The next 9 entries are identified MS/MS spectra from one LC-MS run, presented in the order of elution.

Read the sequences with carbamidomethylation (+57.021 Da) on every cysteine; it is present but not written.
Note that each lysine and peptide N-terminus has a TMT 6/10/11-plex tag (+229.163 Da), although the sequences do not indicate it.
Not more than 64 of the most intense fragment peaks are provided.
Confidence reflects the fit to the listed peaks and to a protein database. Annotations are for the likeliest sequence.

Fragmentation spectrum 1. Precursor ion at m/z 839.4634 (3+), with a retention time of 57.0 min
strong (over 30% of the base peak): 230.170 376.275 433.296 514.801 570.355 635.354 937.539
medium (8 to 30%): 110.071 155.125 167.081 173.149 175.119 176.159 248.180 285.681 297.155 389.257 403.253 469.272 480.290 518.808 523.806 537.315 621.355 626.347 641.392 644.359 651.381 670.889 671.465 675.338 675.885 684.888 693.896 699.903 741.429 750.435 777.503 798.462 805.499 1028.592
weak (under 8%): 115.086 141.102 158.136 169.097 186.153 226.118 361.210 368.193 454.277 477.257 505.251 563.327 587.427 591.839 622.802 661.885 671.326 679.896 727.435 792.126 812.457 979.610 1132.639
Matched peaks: imm. H = 110.071, int(PA-CO) = 141.102, int(PA) = 169.097, cleaved tag = 230.170, y3++ = 285.681, int(PAQ) = 297.155, b1 = 361.210, int(PAQA) = 368.193, y1 = 376.275, b3++ = 403.253, y2 = 433.296, y7++ = 469.272, b5++ = 480.290, int(PAQAH) = 505.251, b6-H3PO4++ = 514.801, b7-H3PO4++ = 563.327, y3 = 570.355, b8-H3PO4++ = 591.839, b9-H3PO4++ = 635.354, y4 = 641.392, b9-H2O++ = 675.338, b10-H3PO4++ = 684.888, b11-H3PO4++ = 741.429, a3 = 777.503, b3 = 805.499, y7 = 937.539, b6-H3PO4 = 1028.592
Proposed peptides: {"MSKPGS[+79.9663]PGSVIPAQAHGK": 0.95}
Elemental formula: C99[13C]12H186N26[15N]3O32PS; Precursor error: +3.7 ppm; Backbone bonds with an ion: 8 of 17

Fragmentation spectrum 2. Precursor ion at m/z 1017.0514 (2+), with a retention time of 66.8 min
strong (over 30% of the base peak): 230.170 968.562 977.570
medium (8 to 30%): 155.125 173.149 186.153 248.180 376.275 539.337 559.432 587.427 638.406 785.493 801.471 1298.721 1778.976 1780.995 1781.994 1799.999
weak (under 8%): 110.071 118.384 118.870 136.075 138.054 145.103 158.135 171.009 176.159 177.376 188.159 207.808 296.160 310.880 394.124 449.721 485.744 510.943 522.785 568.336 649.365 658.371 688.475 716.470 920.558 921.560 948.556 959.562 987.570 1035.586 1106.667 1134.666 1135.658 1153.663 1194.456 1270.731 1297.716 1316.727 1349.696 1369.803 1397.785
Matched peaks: imm. Y = 136.075, cleaved tag = 230.170, y1 = 376.275, y2 = 539.337, a1 = 559.432, b1 = 587.427, y3 = 638.406, b7-H3PO4++ = 649.365, a2 = 688.475, b2 = 716.470, b3-H3PO4 = 785.493, y4 = 801.471, b4-H3PO4 = 948.556, y6 = 987.570, b5-H3PO4 = 1035.586, b7-H3PO4 = 1297.716
Proposed peptides: {"KES[+79.9663]YSVYVYK": 0.98}
Elemental formula: C84[13C]12H149N15[15N]3O27P; Precursor error: -0.4 ppm; Backbone bonds with an ion: 7 of 9

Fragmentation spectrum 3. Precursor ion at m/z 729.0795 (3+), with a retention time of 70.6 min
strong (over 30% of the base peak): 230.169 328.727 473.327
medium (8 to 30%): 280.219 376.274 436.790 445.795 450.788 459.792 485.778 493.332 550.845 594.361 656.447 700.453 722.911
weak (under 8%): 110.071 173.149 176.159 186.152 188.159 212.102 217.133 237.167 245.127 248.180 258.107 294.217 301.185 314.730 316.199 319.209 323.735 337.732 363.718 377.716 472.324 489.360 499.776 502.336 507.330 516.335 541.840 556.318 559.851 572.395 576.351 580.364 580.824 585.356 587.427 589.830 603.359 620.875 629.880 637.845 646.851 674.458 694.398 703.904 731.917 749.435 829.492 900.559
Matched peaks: int(PF-CO) = 217.133, cleaved tag = 230.169, y2++ = 237.167, int(PF) = 245.127, int(AEG) = 258.107, b1++ = 294.217, b2-H3PO4++ = 328.727, y1 = 376.274, b2++ = 377.716, b4-H3PO4++ = 450.788, y2 = 473.327, b4++ = 499.776, b5-H3PO4++ = 507.330, b6-H3PO4++ = 550.845, b5++ = 556.318, y3 = 572.395, b1 = 587.427, b7-H3PO4++ = 594.361, b8-H3PO4++ = 629.880, b2-H3PO4 = 656.447, b9-H3PO4++ = 694.398, y5 = 700.453, b10-H3PO4++ = 722.911, y6 = 829.492
Proposed peptides: {"KS[+79.9663]PFLSSAEGAVPK": 0.99}
Elemental formula: C88[13C]12H165N19[15N]3O29P; Precursor error: +0.1 ppm; Backbone bonds with an ion: 9 of 13

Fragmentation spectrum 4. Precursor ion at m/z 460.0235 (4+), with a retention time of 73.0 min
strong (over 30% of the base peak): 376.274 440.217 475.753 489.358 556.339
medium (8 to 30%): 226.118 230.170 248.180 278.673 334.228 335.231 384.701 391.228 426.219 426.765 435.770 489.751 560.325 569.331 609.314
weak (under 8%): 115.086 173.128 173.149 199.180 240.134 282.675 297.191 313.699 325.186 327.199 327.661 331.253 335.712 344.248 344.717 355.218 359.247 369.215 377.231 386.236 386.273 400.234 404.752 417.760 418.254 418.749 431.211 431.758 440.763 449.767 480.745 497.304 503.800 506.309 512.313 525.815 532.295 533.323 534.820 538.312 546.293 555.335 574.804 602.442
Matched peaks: int(PQ) = 226.118, cleaved tag = 230.170, b3-H3PO4++ = 278.673, int(PQV) = 325.186, b4-H3PO4++ = 327.199, b3++ = 327.661, y1-NH3 = 359.247, y1 = 376.274, b1 = 386.273, b5-H3PO4++ = 391.228, b5-H2O++ = 431.211, b5++ = 440.217, b6-H3PO4++ = 440.763, b6-H2O++ = 480.745, y2 = 489.358, b6++ = 489.751, b7-H3PO4++ = 497.304, b8-H3PO4++ = 525.815, b7++ = 546.293, b3-H3PO4 = 556.339, b9-H3PO4++ = 569.331, b8++ = 574.804, y3 = 602.442, b9-H2O++ = 609.314
Proposed peptides: {"RTS[+79.9663]PQVLGSILK": 0.85, "RT[+79.9663]SPQVLGSILK": 0.15}
The site of the modification is ambiguous.
Elemental formula: C73[13C]8H144N19[15N]2O24P; Precursor error: +0.5 ppm; Backbone bonds with an ion: 9 of 11

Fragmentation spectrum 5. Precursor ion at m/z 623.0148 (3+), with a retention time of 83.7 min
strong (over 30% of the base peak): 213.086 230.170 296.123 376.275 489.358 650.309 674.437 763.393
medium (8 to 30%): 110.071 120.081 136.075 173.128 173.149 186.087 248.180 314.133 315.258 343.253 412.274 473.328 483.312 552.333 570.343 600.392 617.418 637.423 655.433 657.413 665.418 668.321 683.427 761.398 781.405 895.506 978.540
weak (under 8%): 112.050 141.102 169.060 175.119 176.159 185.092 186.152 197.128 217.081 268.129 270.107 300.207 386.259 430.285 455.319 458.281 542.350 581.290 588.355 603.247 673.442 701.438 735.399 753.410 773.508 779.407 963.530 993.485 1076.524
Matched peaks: int(PD-CO) = 185.092, int(GQ) = 186.087, int(PD) = 213.086, int(DT) = 217.081, cleaved tag = 230.170, int(PDT-H2O) = 296.123, int(PDT) = 314.133, a1 = 315.258, b1 = 343.253, y1 = 376.275, b2-H3PO4 = 412.274, b3-H3PO4 = 483.312, y2 = 489.358, b4-H3PO4 = 570.343, b3 = 581.290, y3-NH3 = 600.392, y3 = 617.418, b4-H2O = 650.309, y4-NH3 = 657.413, b4 = 668.321, y4 = 674.437, b5-H3PO4 = 683.427, a5 = 753.410, b5-H2O = 763.393, y5 = 773.508, b5 = 781.405, b7-H3PO4 = 895.506, b7 = 993.485, b8-H2O = 1076.524
Proposed peptides: {"LS[+79.9663]ASLPDTVGQLK": 0.99}
Elemental formula: C74[13C]8H142N17[15N]2O27P; Precursor error: -2.3 ppm; Backbone bonds with an ion: 10 of 12

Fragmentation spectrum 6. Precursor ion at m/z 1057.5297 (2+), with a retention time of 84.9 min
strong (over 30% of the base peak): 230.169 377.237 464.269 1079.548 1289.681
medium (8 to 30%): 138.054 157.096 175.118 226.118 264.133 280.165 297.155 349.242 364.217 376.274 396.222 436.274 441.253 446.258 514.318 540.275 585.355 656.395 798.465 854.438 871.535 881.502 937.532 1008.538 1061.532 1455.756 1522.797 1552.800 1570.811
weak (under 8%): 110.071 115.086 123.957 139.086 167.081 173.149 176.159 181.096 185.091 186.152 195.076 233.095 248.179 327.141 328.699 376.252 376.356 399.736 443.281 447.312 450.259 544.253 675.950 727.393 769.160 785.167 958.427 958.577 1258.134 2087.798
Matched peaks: y1 = 175.118, cleaved tag = 230.169, int(PQA) = 297.155, a1 = 349.242, b1 = 377.237, int(PQAV) = 396.222, a2 = 436.274, b2-H2O = 446.258, b2 = 464.269, y10++ = 540.275, b5-H3PO4 = 727.393, y8 = 854.438, b7-H3PO4 = 937.532, prec-H3PO4++ = 1008.538, y10-H2O = 1061.532, y10 = 1079.548, y12 = 1289.681, y14-H3PO4 = 1455.756, y15-H3PO4 = 1552.800
Proposed peptides: {"FSPPS[+79.9663]PLPQAVFSTSSR": 0.90}
Elemental formula: C90[13C]4H146N22[15N]O30P; Precursor error: +0.0 ppm; Backbone bonds with an ion: 6 of 16

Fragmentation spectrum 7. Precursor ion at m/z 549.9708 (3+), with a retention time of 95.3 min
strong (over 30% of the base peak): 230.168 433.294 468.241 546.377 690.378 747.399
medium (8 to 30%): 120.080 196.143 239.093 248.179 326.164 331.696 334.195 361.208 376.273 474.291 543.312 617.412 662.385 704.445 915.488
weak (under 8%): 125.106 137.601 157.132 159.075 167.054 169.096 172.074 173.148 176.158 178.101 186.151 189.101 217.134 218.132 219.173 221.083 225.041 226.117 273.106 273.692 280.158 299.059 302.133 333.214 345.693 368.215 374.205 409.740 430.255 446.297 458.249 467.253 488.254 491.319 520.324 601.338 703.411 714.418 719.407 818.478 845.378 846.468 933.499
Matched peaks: imm. F = 120.080, int(SA) = 159.075, cleaved tag = 230.168, y3++ = 273.692, a1 = 333.214, b1 = 361.208, y1 = 376.273, y2 = 433.294, a2 = 446.297, b2 = 474.291, b3-H3PO4 = 543.312, y3 = 546.377, y4 = 617.412, b4-H3PO4 = 690.378, y5 = 704.445, b5-H3PO4 = 747.399, b5 = 845.378, b6-H3PO4 = 846.468, b7-H3PO4 = 933.499
Proposed peptides: {"MLS[+79.9663]FGVSALGK": 0.99}
Elemental formula: C66[13C]8H125N14[15N]2O21PS; Precursor error: +2.0 ppm; Backbone bonds with an ion: 8 of 10

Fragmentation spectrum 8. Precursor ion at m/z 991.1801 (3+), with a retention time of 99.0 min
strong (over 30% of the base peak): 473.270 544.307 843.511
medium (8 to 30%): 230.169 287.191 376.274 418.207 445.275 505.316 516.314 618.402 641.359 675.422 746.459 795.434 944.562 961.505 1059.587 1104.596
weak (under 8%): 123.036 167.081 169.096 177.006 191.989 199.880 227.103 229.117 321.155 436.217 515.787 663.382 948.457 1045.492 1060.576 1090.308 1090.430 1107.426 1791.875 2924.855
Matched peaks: int(AP) = 169.096, int(LD) = 229.117, cleaved tag = 230.169, b1 = 287.191, y1 = 376.274, a2 = 445.275, b2 = 473.270, y2 = 505.316, a3 = 516.314, b3 = 544.307, y3 = 618.402, b4 = 641.359, y4 = 675.422, y5 = 746.459, b6 = 795.434, y6 = 843.511, y7 = 944.562, b8-H3PO4 = 961.505, y8 = 1059.587
Proposed peptides: {"GWAPPGPS[+79.9663]PSSGALDLLDTPAGLEK": 0.85, "GWAPPGPSPSS[+79.9663]GALDLLDTPAGLEK": 0.05, "GWAPPGPSPS[+79.9663]SGALDLLDTPAGLEK": 0.05}
The site of the modification is ambiguous.
Elemental formula: C125[13C]8H210N29[15N]2O43P; Precursor error: +1.3 ppm; Backbone bonds with an ion: 13 of 24

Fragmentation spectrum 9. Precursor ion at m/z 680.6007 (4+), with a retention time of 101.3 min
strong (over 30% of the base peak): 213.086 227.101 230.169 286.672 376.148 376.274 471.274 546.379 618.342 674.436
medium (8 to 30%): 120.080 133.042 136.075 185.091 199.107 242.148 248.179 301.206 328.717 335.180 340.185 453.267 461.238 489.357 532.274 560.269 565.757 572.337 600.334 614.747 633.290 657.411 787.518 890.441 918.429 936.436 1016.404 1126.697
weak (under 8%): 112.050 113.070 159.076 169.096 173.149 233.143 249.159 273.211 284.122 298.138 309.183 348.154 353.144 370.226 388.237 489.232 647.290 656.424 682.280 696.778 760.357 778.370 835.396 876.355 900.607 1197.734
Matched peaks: imm. F = 120.080, imm. C(cam) = 133.042, imm. Y = 136.075, int(GT) = 159.076, int(AP) = 169.096, int(PD-CO) = 185.091, int(TP) = 199.107, int(PD) = 213.086, int(PE) = 227.101, cleaved tag = 230.169, int(LQ) = 242.148, a1 = 273.211, int(APE) = 298.138, b1 = 301.206, int(PEI) = 340.185, b2-H2O = 370.226, int(PDY) = 376.148, y1 = 376.274, b2 = 388.237, int(PEIL) = 453.267, b3-H3PO4 = 471.274, int(PDYI) = 489.232, y2 = 489.357, y3 = 546.379, int(PDYIA) = 560.269, b4-H3PO4 = 618.342, y4-H2O = 656.424, y4-NH3 = 657.411, y4 = 674.436, b5-H3PO4 = 778.370, y5 = 787.518, b6-H3PO4 = 835.396, b5 = 876.355, y6 = 900.607, b7-H3PO4 = 936.436, b7-H2O = 1016.404, y8 = 1126.697, y9 = 1197.734
Proposed peptides: {"AST[+79.9663]FCGTPDYIAPEILQGLK": 0.85, "AS[+79.9663]TFCGTPDYIAPEILQGLK": 0.15}
The site of the modification is ambiguous.
Elemental formula: C114[13C]8H194N25[15N]2O38PS; Precursor error: -0.3 ppm; Backbone bonds with an ion: 11 of 19

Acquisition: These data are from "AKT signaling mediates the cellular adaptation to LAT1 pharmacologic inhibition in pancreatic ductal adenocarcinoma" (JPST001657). Sample origin: Homo sapiens. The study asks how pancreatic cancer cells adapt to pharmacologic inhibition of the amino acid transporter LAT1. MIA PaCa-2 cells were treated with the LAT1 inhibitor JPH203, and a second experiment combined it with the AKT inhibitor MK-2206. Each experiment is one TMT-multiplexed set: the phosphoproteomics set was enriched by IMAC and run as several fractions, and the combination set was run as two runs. Cell lysates digested, labelled with tandem mass tags, phosphopeptides enriched by immobilized metal affinity chromatography (stepwise elution fractions); LC-MS/MS on a Q Exactive with MS2-based TMT quantitation. Protein cleavage by trypsin. Spectra from Q Exactive.